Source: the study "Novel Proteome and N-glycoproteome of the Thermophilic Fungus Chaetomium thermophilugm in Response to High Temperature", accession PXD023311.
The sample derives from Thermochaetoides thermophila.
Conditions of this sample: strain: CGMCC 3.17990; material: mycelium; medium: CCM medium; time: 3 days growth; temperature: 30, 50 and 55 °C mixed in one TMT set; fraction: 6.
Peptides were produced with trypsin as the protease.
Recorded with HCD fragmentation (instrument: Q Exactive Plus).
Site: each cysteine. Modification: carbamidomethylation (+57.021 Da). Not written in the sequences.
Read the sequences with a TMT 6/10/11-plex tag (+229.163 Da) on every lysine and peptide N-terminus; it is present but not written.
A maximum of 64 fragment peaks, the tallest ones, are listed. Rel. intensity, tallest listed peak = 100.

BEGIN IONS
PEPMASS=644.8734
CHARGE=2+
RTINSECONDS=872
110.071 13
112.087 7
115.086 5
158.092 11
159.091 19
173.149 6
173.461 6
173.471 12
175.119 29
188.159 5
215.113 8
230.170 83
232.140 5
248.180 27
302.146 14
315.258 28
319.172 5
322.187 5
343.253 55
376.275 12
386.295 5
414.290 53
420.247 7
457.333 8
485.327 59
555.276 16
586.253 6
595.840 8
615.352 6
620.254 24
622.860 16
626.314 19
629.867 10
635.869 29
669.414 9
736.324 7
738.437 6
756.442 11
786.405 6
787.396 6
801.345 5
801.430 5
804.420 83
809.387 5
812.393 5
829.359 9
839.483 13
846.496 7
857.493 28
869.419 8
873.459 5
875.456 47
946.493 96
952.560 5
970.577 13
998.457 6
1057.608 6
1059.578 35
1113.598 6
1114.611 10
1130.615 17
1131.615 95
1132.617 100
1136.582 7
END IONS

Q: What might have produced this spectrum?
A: LAAPSSTISGR
Estimated confidence: 99%

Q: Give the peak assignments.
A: {"112.087": "immonium R-NH3", "158.092": "y1-NH3", "175.119": "y1", "215.113": "y2-NH3", "230.170": "tag ion", "232.140": "y2", "302.146": "y3-NH3", "315.258": "a1", "319.172": "y3", "343.253": "b1", "386.295": "a2", "414.290": "b2", "457.333": "a3", "485.327": "b3", "635.869": "precursor-H2O^2", "669.414": "b5", "738.437": "b6-H2O", "756.442": "b6", "786.405": "y8-H2O", "787.396": "y8-NH3", "804.420": "y8", "839.483": "b7-H2O", "857.493": "b7", "875.456": "y9", "946.493": "y10", "952.560": "b8-H2O", "970.577": "b8", "1057.608": "b9"}

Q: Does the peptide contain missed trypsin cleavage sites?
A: Missed sites: 0.